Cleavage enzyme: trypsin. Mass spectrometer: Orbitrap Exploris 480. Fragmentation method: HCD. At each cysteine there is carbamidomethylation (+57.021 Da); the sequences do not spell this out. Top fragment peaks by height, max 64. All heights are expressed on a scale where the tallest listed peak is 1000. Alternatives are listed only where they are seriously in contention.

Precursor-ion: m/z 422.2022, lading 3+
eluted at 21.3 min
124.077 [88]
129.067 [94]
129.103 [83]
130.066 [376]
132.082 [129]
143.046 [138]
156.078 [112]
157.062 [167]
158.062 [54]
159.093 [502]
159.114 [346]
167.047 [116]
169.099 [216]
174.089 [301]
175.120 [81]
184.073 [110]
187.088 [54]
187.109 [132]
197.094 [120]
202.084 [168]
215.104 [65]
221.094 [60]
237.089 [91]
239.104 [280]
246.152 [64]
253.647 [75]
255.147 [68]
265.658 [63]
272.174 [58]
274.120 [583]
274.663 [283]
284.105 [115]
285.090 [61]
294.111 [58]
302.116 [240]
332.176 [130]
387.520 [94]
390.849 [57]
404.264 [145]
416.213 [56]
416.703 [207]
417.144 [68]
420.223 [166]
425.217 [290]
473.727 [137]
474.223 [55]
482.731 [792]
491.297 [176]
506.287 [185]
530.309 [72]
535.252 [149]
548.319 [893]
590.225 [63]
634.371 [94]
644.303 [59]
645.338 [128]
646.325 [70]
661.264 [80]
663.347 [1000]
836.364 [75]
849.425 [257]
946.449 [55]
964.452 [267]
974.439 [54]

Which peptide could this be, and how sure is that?
NSVDWN[Deamidated]GSTRK
Estimated probability: 0.99

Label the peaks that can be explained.
y6 663.347
y5 548.319
y8^2 482.731
internal DW-CO 274.120
imm. W 159.093
internal SV-CO 159.114
a2 174.089
y7^2 425.217
y5^2 274.663
y8 964.452
y7 849.425
internal DW 302.116
internal SV-H2O 169.099
y7-NH3^2 416.703
y4 491.297
b2 202.084
y3 404.264
y8-H2O^2 473.727
internal SV 187.109
y6^2 332.176
y6-H2O 645.338
b2-H2O 184.073
y1-H2O 129.103
y5-H2O 530.309
y6-NH3 646.325
internal DWN[Deamidated] 417.144
internal VD 215.104
y4^2 246.152
y5-H2O^2 265.658
y7-H2O^2 416.213
y8-NH3^2 474.223
y8-H2O 946.449

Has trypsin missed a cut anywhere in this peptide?
Count: 1. Location: after R10.

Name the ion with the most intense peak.
The ion y6 accounts for m/z 663.347: the last 6 residues (NGSTRK), charge 1+.

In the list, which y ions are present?
y3, y4, y5, y6, y7 and y8.

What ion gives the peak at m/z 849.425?
m/z 849.425 is labelled y7, which refers to the last 7 residues (WNGSTRK), charge 1+.